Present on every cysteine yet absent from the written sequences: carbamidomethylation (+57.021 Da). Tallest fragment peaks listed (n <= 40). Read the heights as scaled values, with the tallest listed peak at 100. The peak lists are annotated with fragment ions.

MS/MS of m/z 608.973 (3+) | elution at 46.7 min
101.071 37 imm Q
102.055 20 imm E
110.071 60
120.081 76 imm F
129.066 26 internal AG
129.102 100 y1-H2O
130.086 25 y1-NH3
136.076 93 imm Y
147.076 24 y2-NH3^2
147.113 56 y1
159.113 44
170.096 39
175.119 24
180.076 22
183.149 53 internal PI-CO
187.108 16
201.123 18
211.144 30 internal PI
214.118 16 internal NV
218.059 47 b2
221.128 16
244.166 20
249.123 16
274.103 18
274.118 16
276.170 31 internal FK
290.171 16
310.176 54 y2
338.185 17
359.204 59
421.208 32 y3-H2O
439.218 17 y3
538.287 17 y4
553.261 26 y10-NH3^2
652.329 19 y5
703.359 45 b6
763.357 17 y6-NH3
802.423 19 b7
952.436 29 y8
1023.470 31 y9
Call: GCFKPIVAGDQNVEYK
Probability: 99%
Next best: nothing close
Mods: only the fixed ones
Chemical formula: C81H125N21O25S
Monoisotopic mass: 1823.8876 Da
Bond coverage: 9 of 15
Stretches of unproven order: G1-C2, F3-I6, G9-Q11

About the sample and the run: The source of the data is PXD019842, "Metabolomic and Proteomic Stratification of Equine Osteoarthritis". Origin (species): Equus caballus. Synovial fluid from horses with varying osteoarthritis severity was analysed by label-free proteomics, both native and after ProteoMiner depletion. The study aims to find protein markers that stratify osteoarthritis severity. The sample: material: synovial fluid; extract: ProteoMiner depleted. The protease used was trypsin. The data come from Q Exactive.